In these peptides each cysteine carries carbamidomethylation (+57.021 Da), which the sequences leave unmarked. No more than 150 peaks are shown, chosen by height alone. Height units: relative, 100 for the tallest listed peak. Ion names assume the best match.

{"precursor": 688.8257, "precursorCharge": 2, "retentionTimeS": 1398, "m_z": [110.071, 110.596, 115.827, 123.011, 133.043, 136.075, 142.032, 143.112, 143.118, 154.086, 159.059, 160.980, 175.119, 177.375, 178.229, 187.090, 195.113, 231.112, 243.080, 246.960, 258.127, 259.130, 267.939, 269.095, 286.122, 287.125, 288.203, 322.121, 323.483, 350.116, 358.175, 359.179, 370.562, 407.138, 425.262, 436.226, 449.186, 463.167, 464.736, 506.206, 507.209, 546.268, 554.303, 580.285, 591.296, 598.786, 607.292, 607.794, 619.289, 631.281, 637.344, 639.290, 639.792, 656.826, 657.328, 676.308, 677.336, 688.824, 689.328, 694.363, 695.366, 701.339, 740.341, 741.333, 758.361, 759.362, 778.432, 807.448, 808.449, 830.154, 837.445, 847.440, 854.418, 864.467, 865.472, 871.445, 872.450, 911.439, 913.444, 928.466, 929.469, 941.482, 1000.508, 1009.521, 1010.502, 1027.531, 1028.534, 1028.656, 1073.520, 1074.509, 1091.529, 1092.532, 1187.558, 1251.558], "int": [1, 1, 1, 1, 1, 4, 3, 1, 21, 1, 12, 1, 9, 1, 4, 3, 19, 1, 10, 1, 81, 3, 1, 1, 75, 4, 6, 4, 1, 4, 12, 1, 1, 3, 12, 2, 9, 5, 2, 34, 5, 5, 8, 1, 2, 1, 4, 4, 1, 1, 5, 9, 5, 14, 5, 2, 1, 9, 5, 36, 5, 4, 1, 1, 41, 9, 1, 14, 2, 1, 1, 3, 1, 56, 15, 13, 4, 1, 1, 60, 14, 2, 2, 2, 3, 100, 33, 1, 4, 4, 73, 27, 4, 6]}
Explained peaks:
ion	m/z
y1 +R	175.119
y2 +L	288.203
y3 +H	425.262
y4 +E	554.303
y5 +M[+15.9949]	701.339
y6 +G	758.361
y7 +L	871.445
y7++	436.226
y8 +G	928.466
y8++	464.736
y9 +Y	1091.529
y9++	546.268
y10 +C	1251.558
b2 +[+26.0157]-VC	286.122
b3 +Y	449.186
b4 +G	506.206
b5 +L	619.289
b6 +G	676.308
y5-CH4SO	637.344
y6-CH4SO	694.363
y6-NH3	741.333
y7-CH4SO	807.448
y7-NH3	854.418
y8-CH4SO	864.467
y8-NH3	911.439
y9-CH4SO	1027.531
y9-H2O	1073.520
y9-NH3	1074.509
y10-CH4SO	1187.558
a2	258.127
a5	591.296
p-CH4SO++	656.826
p++	688.824
immonium H	110.071
immonium C(cam)	133.043
immonium Y	136.075
a2 iso1	259.130
b2 iso1	287.125
b4 iso1	507.209
p-CH4SO++ iso1	657.328
p++ iso1	689.328
y6-CH4SO iso1	695.366
y6 iso1	759.362
y7-CH4SO iso1	808.449
y8-CH4SO iso1	865.472
y7 iso1	872.450
y8 iso1	929.469
y9-CH4SO iso1	1028.534
y9 iso1	1092.532
Call: [+26.0157]-VCYGLGM[+15.9949]EHLR (prob. 85%)
Mods: an acetaldehyde adduct on the N-terminus and oxidation on M7
Calculated monoisotopic mass: 1375.6377 Da
Backbone bonds with an ion: 10 of 10
Source protein: Receptor tyrosine-protein kinase erbB-2 (ERBB2, P04626)
Position in protein: 341-351
Taxon: Homo sapiens
Stretches of unproven order: none

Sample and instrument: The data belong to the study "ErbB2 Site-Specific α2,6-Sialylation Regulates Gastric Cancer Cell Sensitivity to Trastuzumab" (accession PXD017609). In terms of species, the sample is from Homo sapiens. Recorded for this sample: material: ErbB2 immunoprecipitate, gel band. The sample was digested using trypsin. Mass spectrometer Orbitrap Fusion, fragmentation HCD.